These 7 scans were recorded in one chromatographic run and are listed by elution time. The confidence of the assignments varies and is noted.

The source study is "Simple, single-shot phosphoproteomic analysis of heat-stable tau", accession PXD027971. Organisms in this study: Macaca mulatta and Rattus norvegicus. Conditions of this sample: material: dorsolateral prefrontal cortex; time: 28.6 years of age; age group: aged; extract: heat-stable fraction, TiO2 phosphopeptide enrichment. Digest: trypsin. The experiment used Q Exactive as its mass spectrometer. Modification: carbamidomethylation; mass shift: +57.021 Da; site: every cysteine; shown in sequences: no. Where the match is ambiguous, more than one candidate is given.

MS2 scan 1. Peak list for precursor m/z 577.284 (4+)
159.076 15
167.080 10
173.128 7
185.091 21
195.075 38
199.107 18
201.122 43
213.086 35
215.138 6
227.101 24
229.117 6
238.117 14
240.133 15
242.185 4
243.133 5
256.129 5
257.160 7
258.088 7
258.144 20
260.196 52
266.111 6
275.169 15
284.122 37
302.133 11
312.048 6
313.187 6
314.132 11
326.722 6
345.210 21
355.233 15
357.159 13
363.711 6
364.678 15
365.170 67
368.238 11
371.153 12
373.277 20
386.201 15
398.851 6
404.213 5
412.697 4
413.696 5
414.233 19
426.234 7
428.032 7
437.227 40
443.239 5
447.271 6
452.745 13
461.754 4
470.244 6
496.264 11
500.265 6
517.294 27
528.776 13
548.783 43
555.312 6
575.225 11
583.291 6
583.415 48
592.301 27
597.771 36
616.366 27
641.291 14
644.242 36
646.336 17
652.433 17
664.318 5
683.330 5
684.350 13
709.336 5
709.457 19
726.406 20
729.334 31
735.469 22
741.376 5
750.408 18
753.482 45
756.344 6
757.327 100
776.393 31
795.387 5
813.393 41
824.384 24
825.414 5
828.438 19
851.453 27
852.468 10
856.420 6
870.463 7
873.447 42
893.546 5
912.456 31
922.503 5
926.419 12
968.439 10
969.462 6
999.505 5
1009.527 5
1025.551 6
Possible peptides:
  SPEKIEEVLSPEGSPSKS[Phospho]PTK, probability 0.95
Bond coverage: 11 of 20
Assigned peaks: 167.080 (b2-H2O); 185.091 (b2); 266.111 (int(PEG-H2O)); 284.122 (int(PEG)); 313.187 (int(PSK)); 314.132 (b3); 345.210 (y3); 363.711 (y7-H3PO4++); 371.153 (int(SPEG)); 398.851 (y11+++); 412.697 (y7++); 414.233 (y4-H3PO4); 500.265 (y10-H3PO4++); 548.783 (y11-H3PO4++); 555.312 (b5); 592.301 (y12-H3PO4++); 597.771 (y11++); 641.291 (y12++); 684.350 (b6); 709.336 (y6-H2O); 726.406 (y7-H3PO4); 795.387 (b7-H2O); 813.393 (b7); 824.384 (y7); 870.463 (y9-H3PO4); 912.456 (b8); 968.439 (y9); 999.505 (y10-H3PO4); 1025.551 (b9)

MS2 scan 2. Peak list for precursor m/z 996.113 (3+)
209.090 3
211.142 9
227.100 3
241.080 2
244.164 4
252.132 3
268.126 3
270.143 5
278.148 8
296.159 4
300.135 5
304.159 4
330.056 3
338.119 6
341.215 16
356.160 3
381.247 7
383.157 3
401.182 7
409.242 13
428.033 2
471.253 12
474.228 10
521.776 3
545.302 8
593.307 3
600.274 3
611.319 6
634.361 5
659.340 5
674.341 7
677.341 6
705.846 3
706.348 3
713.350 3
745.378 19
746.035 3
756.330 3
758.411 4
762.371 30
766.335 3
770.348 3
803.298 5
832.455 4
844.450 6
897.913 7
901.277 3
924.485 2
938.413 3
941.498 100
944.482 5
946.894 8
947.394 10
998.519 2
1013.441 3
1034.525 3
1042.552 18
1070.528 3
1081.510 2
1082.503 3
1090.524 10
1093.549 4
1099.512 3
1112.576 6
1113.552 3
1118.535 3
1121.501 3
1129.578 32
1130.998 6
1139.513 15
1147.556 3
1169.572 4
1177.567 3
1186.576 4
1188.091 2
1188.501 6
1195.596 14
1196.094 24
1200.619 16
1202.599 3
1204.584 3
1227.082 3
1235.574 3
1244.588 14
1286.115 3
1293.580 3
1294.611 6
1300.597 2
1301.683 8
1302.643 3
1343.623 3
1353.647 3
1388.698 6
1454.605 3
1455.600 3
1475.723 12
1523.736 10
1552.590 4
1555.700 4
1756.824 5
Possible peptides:
  MAPTPIPTRS[Phospho]PS[Phospho]DSSTASTPVAEQIER, probability 0.65
  MAPTPIPT[Phospho]RS[Phospho]PSDSSTASTPVAEQIER, probability 0.10
  MAPTPIPT[Phospho]RSPS[Phospho]DSSTASTPVAEQIER, probability 0.10
  MAPTPIPTRS[Phospho]PSDS[Phospho]STASTPVAEQIER, probability 0.10
Same sequence; the site is what is uncertain.
Assigned peaks, taking the likeliest candidate: 211.142 (int(PI)); 252.132 (int(APT-H2O)); 270.143 (int(APT)); 278.148 (int(PTP-H2O)); 296.159 (int(PTP)); 300.135 (b3); 304.159 (y2); 401.182 (b4); 409.242 (int(PTPI)); 471.253 (y8++); 521.776 (y9++); 545.302 (y4); 593.307 (b6-H2O); 611.319 (b6); 674.341 (y5); 745.378 (y6); 844.450 (y7); 924.485 (y8-NH3); 941.498 (y8); 1034.525 (b10-H3PO4); 1042.552 (y9); 1129.578 (y10); 1139.513 (y21-H3PO4++); 1188.501 (y21++); 1200.619 (y11); 1244.588 (y23-H3PO4++); 1293.580 (y23++); 1343.623 (y25-H3PO4++); 1388.698 (y13); 1475.723 (y14); 1756.824 (y17-H3PO4)

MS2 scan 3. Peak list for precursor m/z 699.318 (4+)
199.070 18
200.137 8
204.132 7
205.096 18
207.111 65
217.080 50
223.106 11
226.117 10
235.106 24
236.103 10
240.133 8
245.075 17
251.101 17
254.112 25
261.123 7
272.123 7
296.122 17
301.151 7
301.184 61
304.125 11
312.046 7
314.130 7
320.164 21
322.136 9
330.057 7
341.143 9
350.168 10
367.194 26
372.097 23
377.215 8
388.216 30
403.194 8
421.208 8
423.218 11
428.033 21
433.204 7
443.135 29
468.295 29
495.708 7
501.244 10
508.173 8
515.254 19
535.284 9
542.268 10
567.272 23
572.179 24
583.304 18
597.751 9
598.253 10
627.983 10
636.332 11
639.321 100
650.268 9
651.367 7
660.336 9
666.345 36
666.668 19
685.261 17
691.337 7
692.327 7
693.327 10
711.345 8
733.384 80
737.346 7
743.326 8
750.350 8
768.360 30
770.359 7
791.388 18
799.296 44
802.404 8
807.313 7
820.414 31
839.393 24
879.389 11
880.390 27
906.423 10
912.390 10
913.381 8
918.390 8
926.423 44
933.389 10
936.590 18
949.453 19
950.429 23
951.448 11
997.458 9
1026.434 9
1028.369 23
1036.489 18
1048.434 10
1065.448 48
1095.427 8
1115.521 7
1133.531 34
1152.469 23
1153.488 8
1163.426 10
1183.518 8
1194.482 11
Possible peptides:
  AYSYVASSS[Phospho]PPLSPSSPSESPTFSPGK, probability 0.30
  AYSYVASSSPPLS[Phospho]PSSPSESPTFSPGK, probability 0.20
  AYSYVASSSPPLSPSS[Phospho]PSESPTFSPGK, probability 0.15
  AYSYVAS[Phospho]SSPPLSPSSPSESPTFSPGK, probability 0.10
  something else, probability 0.25
Same sequence; the site is what is uncertain.
Assigned peaks, taking the likeliest candidate: 204.132 (y2); 207.111 (a2); 235.106 (b2); 254.112 (int(SPS-H2O)); 272.123 (int(SPS)); 296.122 (int(PSE-H2O)); 301.184 (y3); 304.125 (b3-H2O); 314.130 (int(PSE)); 322.136 (b3); 350.168 (int(SYV)); 367.194 (y7++); 388.216 (y4); 421.208 (int(SYVA)); 433.204 (int(SPTF)); 535.284 (y5); 567.272 (y11++); 636.332 (y6); 733.384 (y7); 737.346 (y15-H2O++); 802.404 (y8-H2O); 820.414 (y8); 949.453 (y9); 1036.489 (y10); 1115.521 (y11-H2O); 1133.531 (y11)

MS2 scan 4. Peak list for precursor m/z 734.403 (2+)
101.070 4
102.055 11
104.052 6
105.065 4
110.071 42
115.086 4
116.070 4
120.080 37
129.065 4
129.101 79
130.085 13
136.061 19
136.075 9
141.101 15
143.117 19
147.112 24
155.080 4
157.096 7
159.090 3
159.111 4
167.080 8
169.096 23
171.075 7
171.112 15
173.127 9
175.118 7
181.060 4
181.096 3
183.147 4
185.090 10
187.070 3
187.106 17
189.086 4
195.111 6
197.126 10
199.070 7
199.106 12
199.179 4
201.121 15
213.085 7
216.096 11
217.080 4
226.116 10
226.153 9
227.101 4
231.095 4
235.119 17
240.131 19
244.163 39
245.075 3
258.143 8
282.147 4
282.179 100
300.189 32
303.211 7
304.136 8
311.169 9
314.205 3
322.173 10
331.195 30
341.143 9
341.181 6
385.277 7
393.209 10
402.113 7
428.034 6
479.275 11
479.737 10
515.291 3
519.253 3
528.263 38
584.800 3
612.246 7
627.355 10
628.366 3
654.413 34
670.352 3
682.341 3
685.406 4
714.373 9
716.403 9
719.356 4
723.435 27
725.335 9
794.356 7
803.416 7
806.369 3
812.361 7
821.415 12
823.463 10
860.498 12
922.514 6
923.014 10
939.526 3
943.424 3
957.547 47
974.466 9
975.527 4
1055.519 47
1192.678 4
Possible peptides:
  VSLLPHS[Phospho]PLLSPK, probability 0.99
Bond coverage: 9 of 12
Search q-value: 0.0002
Assigned peaks: 110.071 (immonium H); 129.101 (y1-H2O); 130.085 (y1-NH3); 147.112 (y1); 157.096 (int(SP-CO)); 159.111 (a2); 167.080 (int(SP-H2O)); 169.096 (b2-H2O); 173.127 (int(SL-CO)); 185.090 (int(SP)); 187.106 (b2); 201.121 (int(SL)); 226.153 (y2-H2O); 235.119 (int(PH)); 244.163 (y2); 282.179 (b3-H2O); 300.189 (b3); 314.205 (int(SLL)); 331.195 (y3); 402.113 (int(PHS[Phospho])); 479.275 (y9-H3PO4++); 479.737 (y8++); 519.253 (y9-H2O++); 528.263 (y9++); 584.800 (y10++); 612.246 (int(PHS[Phospho]PL)); 654.413 (y6); 685.406 (prec-H3PO4++); 716.403 (b7-H3PO4); 723.435 (y7-H3PO4); 725.335 (int(PHS[Phospho]PLL)); 821.415 (y7); 860.498 (y8-H3PO4); 957.547 (y9-H3PO4); 1055.519 (y9)

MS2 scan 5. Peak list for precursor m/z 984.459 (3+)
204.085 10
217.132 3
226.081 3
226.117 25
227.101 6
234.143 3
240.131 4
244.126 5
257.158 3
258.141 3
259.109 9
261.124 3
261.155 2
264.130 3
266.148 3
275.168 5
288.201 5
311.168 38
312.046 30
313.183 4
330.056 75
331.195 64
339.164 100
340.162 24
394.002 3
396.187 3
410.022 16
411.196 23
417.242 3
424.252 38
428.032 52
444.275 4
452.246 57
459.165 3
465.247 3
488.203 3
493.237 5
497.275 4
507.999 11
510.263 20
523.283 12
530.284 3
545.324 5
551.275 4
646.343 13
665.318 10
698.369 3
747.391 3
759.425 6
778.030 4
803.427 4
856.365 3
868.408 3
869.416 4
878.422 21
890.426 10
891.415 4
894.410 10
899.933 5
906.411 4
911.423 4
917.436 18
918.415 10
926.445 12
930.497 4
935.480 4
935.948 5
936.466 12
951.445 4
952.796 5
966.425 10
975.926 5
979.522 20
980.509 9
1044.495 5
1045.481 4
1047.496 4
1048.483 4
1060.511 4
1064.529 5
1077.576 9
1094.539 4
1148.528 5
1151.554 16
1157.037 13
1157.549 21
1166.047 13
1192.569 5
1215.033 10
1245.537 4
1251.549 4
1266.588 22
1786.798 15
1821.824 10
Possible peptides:
  [Gln->pyro-Glu]-QNLLAPQNAVSSEET[Phospho]NDFKQETLPSK, probability 0.30
  [Gln->pyro-Glu]-QNLLAPQNAVS[Phospho]SEETNDFKQETLPSK, probability 0.25
  [Gln->pyro-Glu]-QNLLAPQNAVSS[Phospho]EETNDFKQETLPSK, probability 0.25
  something else, probability 0.20
Same sequence; the site is what is uncertain.
Assigned peaks, taking the likeliest candidate: 226.081 (b2); 234.143 (y2); 240.131 (int(AVS-H2O)); 258.141 (int(AVS)); 311.168 (a3); 313.183 (y3-H2O); 331.195 (y3); 339.164 (b3); 411.196 (int(APQN)); 424.252 (a4); 444.275 (y4); 452.246 (b4); 510.263 (int(PQNAV)); 523.283 (b5); 530.284 (y9-H2O++); 545.324 (y5); 911.423 (y16-H3PO4++); 1077.576 (y9); 1166.047 (y21-H3PO4++); 1215.033 (y21++); 1245.537 (b22-H2O++); 1821.824 (y16-H3PO4)

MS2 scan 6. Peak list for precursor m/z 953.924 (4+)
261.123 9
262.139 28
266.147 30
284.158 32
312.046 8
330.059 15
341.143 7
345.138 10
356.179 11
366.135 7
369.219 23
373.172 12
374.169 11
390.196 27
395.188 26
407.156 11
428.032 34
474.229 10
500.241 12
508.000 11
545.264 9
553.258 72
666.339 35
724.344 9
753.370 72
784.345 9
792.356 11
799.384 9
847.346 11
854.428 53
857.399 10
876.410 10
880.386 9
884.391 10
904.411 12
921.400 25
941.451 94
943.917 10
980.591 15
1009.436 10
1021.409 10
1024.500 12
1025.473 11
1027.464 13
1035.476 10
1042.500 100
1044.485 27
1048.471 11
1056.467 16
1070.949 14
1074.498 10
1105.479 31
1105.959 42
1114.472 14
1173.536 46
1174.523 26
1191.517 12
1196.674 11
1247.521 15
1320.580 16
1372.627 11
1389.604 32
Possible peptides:
  GAESPFEEKSEKQSS[Phospho]PDQVSPVSEMTSTSLYQDK, probability 0.75
  GAESPFEEKSEKQS[Phospho]SPDQVSPVSEMTSTSLYQDK, probability 0.20
Same sequence; the site is what is uncertain.
Assigned peaks, taking the likeliest candidate: 262.139 (y2); 266.147 (int(VSP-H2O)); 284.158 (int(VSP)); 341.143 (int(PDQ)); 345.138 (b4); 373.172 (y3-NH3); 374.169 (int(PFE)); 390.196 (y3); 407.156 (int(YQD)); 553.258 (y4); 666.339 (y5); 724.344 (b13++); 753.370 (y6); 847.346 (b8); 854.428 (y7); 941.451 (y8); 1021.409 (b18++); 1024.500 (y9-H2O); 1025.473 (y9-NH3); 1042.500 (y9); 1056.467 (y19++); 1070.949 (b19++); 1105.479 (b20-H2O++); 1105.959 (b20-NH3++); 1114.472 (b20++); 1173.536 (y10); 1174.523 (y21-H2O++); 1191.517 (b11); 1247.521 (y22++); 1320.580 (b24++); 1389.604 (y12)

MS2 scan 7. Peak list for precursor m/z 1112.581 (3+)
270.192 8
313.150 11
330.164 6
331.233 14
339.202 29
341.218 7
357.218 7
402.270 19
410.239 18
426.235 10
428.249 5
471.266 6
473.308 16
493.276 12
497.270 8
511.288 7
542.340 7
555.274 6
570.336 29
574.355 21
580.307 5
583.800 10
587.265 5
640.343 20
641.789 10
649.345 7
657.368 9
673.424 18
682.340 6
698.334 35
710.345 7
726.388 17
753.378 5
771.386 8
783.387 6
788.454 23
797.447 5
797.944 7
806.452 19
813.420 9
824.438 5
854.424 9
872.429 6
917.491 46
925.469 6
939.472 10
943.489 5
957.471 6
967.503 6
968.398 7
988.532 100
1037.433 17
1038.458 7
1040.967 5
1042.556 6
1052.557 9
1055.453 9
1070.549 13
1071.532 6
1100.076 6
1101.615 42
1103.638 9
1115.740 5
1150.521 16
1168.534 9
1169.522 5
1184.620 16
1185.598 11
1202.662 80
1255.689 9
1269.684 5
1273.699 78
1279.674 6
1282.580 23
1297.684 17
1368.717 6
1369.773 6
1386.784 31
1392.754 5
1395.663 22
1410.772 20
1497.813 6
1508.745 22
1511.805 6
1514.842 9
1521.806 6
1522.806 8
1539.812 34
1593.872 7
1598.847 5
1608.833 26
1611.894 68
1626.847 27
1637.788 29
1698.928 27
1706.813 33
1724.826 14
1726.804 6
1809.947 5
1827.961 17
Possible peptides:
  RLSNVSS[Phospho]SGSINLLESPQLATLAEDVTAALAK, probability 0.55
  RLSNVSSS[Phospho]GSINLLESPQLATLAEDVTAALAK, probability 0.40
Same sequence; the site is what is uncertain.
Assigned peaks, taking the likeliest candidate: 270.192 (b2); 313.150 (int(SPQ)); 330.164 (int(LES)); 331.233 (y3); 339.202 (int(PQL)); 341.218 (int(INL)); 402.270 (y4); 410.239 (int(PQLA)); 426.235 (int(SPQL)); 428.249 (int(SINL)); 471.266 (b4); 473.308 (y5); 511.288 (int(PQLAT)); 542.340 (a5); 570.336 (b5); 574.355 (y6); 640.343 (b6-NH3); 641.789 (b12++); 649.345 (b13-H3PO4++); 657.368 (b6); 673.424 (y7); 698.334 (b13++); 726.388 (b7-H3PO4); 788.454 (y8); 797.447 (y16-H2O++); 797.944 (y16-NH3++); 806.452 (y16++); 813.420 (b8-H3PO4); 917.491 (y9); 957.471 (b10-H3PO4); 988.532 (y10); 1037.433 (b10-H2O); 1055.453 (b10); 1070.549 (b11-H3PO4); 1101.615 (y11); 1150.521 (b11-H2O); 1168.534 (b11); 1202.662 (y12); 1255.689 (y13-H2O); 1273.699 (y13); 1282.580 (b12); 1297.684 (b13-H3PO4); 1386.784 (y14); 1395.663 (b13); 1410.772 (b14-H3PO4); 1497.813 (y15-NH3); 1508.745 (b14); 1514.842 (y15); 1539.812 (b15-H3PO4); 1593.872 (y16-H2O); 1611.894 (y16); 1626.847 (b16-H3PO4); 1637.788 (b15); 1698.928 (y17); 1706.813 (b16-H2O); 1724.826 (b16); 1809.947 (y18-H2O); 1827.961 (y18)